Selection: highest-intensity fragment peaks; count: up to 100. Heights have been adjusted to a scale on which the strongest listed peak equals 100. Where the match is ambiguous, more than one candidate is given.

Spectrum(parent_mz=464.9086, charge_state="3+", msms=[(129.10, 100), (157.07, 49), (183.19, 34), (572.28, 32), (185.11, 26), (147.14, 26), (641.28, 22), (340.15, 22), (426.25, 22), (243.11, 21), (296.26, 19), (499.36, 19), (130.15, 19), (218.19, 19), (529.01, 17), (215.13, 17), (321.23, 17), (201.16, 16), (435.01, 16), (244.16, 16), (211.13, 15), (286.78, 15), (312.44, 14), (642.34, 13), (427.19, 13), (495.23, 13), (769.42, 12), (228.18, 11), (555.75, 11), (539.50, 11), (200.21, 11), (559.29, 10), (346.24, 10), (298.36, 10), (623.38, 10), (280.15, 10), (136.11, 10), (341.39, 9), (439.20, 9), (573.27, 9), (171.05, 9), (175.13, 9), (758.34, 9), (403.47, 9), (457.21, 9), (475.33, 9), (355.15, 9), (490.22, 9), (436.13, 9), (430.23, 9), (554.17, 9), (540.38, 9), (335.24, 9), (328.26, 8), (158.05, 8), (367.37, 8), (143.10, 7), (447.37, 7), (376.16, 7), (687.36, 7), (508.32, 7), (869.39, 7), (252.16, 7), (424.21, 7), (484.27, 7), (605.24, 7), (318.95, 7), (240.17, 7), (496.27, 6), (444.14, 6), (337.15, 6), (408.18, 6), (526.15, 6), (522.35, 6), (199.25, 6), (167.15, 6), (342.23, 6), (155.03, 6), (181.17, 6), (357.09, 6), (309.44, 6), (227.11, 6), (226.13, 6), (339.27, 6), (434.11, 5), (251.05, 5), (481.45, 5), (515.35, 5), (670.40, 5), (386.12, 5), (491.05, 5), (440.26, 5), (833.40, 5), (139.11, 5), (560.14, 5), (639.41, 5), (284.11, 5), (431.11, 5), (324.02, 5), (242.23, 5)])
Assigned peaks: 129.10 [y1-18], 147.14 [y1], 157.07 [a2], 185.11 [b2], 201.16 [y2-17], 218.19 [y2], 280.15 [b3-18], 286.78 [y5^2], 321.23 [y6-98^2], 346.24 [y3], 475.33 [y4], 508.32 [b5-18], 539.50 [b10-98^2 or y9-18^2], 572.28 [y5], 573.27 [y5+i]
Possible peptides:
1) SPIEVKS[Phospho]PEKAK, probability 99%
Elemental formula: C58H102N15O22P
Theoretical neutral mass: 1391.7061 Da
Explained intensity: 31%
Bonds covered: 6 of 11
From protein: Neurofilament heavy polypeptide (Nefh, P19246)
Position in protein: 763-774
Species: Mus musculus
Observed mass: 1391.704 Da

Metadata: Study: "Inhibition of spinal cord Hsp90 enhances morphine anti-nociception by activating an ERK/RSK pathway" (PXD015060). The sample is from Mus musculus. Experimental condition: material: spinal cord lysate; extract: SDS-PAGE gel slice, in-gel trypsin digest. Instrument of acquisition: Orbitrap Fusion Lumos. Low-resolution MS/MS; allow 0.5 m/z on fragment masses.